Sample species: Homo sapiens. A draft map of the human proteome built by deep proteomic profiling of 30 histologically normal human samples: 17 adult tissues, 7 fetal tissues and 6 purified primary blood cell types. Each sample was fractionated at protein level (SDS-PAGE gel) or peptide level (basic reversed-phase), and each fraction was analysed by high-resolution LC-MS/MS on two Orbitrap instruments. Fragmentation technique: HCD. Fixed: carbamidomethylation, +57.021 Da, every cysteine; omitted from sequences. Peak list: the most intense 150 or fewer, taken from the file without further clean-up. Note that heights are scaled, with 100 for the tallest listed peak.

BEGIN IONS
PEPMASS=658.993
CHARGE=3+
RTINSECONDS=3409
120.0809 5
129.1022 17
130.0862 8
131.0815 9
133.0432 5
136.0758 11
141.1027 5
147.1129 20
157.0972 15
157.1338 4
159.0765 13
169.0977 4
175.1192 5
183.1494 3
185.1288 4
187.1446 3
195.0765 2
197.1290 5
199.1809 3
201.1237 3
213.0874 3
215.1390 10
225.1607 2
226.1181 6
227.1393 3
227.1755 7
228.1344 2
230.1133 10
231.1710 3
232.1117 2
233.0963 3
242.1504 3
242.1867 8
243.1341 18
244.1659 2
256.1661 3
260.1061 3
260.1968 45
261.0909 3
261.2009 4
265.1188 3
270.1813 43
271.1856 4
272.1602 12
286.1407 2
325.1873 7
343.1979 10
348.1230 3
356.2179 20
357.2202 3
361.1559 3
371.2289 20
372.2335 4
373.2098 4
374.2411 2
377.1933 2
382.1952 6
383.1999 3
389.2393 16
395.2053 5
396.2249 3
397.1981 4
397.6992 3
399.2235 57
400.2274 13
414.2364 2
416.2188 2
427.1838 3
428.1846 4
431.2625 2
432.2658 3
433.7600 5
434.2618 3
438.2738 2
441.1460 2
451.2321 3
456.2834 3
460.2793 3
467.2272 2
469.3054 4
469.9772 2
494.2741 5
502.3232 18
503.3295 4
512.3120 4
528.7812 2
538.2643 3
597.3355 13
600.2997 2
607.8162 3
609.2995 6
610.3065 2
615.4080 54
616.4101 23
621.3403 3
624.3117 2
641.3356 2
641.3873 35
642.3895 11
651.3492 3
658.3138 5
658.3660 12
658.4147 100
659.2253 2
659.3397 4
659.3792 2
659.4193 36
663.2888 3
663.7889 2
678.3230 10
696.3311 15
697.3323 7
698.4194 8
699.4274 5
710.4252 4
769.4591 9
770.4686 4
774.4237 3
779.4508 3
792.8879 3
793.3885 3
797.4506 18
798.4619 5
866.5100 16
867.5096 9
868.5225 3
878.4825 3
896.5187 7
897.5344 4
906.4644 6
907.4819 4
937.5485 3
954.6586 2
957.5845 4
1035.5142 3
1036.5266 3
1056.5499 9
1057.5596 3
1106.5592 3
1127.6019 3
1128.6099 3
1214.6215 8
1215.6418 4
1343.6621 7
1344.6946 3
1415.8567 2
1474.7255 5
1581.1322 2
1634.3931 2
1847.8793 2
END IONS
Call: SALTQMESACVSIHEALK - 95%
Modifications: only the fixed ones; Calculated mass: 1973.9550 Da; Intensity explained: 22%; Backbone bonds with an ion: 13 of 17; Protein's organism: Homo sapiens; Residues the ladder does not order: S1-A2, Q5-M6, S8-A9, E15-A16
Annotated peaks:
147.1129,y1
260.1968,y2
460.2793,y4
597.3355,y5
710.4252,y6
797.4506,y7
896.5187,y8
1056.5499,y9
528.7812,y9^2+
1214.6215,y11
607.8162,y11^2+
1343.6621,y12
159.0765,b2
272.1602,b3
373.2098,b4
129.1022,y1-H2O
130.0862,y1-NH3
242.1867,y2-H2O
792.8879,y14-H2O^2+
131.0815,a2
244.1659,a3
325.1873,internal LTQ-H2O
343.1979,internal LTQ
348.1230,internal MES
361.1559,internal TQM
414.2364,internal ALTQ
451.2321,internal IHEA
467.2272,internal SIHE
133.0432,imm(C(cam))
261.2009,y2 isotope
793.3885,y14-H2O^2+ isotope
1057.5596,y9 isotope